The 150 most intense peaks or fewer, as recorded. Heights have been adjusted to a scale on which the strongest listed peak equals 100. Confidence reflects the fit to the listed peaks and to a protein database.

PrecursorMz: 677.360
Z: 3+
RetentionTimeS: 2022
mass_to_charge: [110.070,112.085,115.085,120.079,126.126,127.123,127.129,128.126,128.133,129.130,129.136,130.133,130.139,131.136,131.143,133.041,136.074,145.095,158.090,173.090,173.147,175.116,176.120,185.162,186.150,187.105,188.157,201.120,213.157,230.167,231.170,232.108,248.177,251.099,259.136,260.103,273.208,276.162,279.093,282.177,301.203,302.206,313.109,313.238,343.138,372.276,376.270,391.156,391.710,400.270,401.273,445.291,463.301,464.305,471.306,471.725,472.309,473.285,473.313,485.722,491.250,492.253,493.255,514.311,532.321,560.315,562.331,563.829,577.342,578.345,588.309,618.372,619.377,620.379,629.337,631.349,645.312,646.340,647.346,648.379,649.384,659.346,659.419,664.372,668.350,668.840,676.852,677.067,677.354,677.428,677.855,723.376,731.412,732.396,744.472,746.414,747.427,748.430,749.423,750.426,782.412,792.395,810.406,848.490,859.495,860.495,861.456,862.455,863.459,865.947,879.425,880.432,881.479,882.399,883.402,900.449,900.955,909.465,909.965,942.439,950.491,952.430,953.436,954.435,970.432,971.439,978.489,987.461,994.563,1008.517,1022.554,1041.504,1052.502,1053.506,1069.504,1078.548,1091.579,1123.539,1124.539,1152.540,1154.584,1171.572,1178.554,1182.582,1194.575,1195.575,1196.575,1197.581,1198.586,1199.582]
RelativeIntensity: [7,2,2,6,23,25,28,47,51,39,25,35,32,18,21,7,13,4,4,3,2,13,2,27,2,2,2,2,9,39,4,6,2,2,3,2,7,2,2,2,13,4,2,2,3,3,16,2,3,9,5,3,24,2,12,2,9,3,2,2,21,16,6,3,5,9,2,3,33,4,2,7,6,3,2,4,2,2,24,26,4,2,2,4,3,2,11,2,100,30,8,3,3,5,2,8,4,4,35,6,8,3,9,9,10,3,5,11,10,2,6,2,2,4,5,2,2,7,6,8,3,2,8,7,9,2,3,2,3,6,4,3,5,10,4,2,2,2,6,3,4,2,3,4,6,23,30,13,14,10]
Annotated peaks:
- 376.270: y1
- 463.301: y2
- 577.342: y3
- 648.379: y4
- 749.423: y5
- 848.490: y6
- 1008.517: y7
- 1171.572: y8
- 865.947: y11++
- 909.465: y12++
- 213.157: b2
- 744.472: b5
- 859.495: b6
- 1022.554: b7
- 1182.582: b8
- 445.291: y2-H2O
- 560.315: y3-NH3
- 631.349: y4-NH3
- 731.412: y5-H2O
- 732.396: y5-NH3
- 900.449: y12-H2O++
- 950.491: y13-NH3++
- 282.177: b3-H2O
- 185.162: a2
- 994.563: a7
- 1154.584: a8
- 514.311: SSK[TMT6plex]-H2O internal
- 532.321: SSK[TMT6plex] internal
- 647.346: SSK[TMT6plex]D internal
- 723.376: SK[TMT6plex]DY internal
- 133.041: C(cam) immonium
- 136.074: Y immonium
- 230.167: cleaved tag
- 126.126: tag reporter
- 127.123: tag reporter
- 127.129: tag reporter
- 128.126: tag reporter
- 128.133: tag reporter
- 129.130: tag reporter
- 129.136: tag reporter
- 130.133: tag reporter
- 130.139: tag reporter
- 131.136: tag reporter
- 131.143: tag reporter
- 231.170: cleaved tag isotope
- 464.305: y2 isotope
- 578.345: y3 isotope
- 649.384: y4 isotope
- 750.426: y5 isotope
- 860.495: b6 isotope
- 900.955: y12-H2O++ isotope
- 909.965: y12++ isotope
First choice: IVSSK[TMT6plex]DYC[Carbamidomethyl]VTANSK[TMT6plex], probability 99%
Modifications: a TMT 6/10/11-plex tag on K5, carbamidomethylation on C8 and a TMT 6/10/11-plex tag on K14; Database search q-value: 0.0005; Protein: L-lactate dehydrogenase A chain (Ldha, P06151); Taxon: Mus musculus; Measured neutral mass: 2029.058 Da; Residues whose order the peaks leave open: I1-V2, S4-K5

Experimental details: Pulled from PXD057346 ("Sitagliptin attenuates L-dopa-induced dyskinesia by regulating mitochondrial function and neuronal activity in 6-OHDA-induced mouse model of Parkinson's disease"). In terms of species, the sample is from Mus musculus. Recorded for this sample: run type: fraction series; material: striatum; mixed conditions: vehicle + L-dopa and sitagliptin + L-dopa; fraction: fraction 01. For digestion, trypsin was used. The measurements used Orbitrap Exploris 240 as the mass spectrometer and HCD for fragmentation.